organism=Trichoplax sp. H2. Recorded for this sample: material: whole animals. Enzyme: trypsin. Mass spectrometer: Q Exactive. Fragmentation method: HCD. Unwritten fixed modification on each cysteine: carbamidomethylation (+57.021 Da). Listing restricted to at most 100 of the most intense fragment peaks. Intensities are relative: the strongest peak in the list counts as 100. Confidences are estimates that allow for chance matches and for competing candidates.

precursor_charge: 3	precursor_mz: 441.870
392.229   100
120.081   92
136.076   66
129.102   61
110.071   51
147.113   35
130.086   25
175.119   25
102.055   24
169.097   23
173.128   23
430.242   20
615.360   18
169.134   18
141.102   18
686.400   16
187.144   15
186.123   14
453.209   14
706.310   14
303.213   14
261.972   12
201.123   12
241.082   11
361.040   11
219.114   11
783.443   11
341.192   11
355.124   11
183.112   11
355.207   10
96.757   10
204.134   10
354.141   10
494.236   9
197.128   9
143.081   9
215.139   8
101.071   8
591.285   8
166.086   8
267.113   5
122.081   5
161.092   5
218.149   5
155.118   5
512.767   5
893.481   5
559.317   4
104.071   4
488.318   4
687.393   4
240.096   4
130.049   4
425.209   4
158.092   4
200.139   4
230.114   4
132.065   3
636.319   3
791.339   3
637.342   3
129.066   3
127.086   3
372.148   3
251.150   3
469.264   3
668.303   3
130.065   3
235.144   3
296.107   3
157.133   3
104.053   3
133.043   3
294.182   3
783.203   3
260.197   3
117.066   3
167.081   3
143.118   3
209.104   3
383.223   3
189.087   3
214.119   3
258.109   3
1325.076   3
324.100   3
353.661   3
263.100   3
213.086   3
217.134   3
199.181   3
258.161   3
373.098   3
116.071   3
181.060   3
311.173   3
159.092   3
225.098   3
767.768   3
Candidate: QENVFDSYHGK (confidence 99%)
Modified residues: none; Calculated monoisotopic mass: 1322.5891 Da; Share of listed intensity explained: 44%; Bonds covered: 7 of 10; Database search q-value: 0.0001; Protein: Prolyl endopeptidase (TRIADDRAFT_37989, B3S212); Position in protein: 20-30; Measured neutral mass: 1322.588 Da; Residues whose order the peaks leave open: Q1-E2, V4-F5, S7-Y8
Peak identities: 101.071 a1, 102.055 imm. E, 110.071 imm. H, 120.081 imm. F, 129.102 y1-H2O, 130.086 y1-NH3, 136.076 imm. Y, 147.113 y1, 186.123 y2-H2O, 204.134 y2, 230.114 a2, 240.096 b2-H2O, 241.082 b2-NH3, 258.109 b2, 341.192 y3, 353.661 y6++, 354.141 b3-H2O, 355.124 b3-NH3, 372.148 b3, 453.209 b4-H2O, 591.285 y5, 706.310 y6